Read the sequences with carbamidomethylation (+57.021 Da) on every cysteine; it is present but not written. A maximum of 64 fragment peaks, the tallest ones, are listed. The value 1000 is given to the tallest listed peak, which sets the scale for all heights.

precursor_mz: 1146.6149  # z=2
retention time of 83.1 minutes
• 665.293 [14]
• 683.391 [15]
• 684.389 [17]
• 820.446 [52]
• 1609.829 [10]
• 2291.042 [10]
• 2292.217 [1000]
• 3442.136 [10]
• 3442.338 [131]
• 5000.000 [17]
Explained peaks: {"2292.217": "p+", "820.446": "b7+", "683.391": "b6+", "665.293": "y7+", "1609.829": "y16+"}
Best hit: VGQVLWHPSALNVLLSAGGDMK (tentative)

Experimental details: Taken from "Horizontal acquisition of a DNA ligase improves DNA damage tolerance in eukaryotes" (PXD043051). The sample was sourced from Adineta vaga. The sample: material: whole animal soluble protein extract. Digestion was done with trypsin. The spectra were recorded on timsTOF Pro.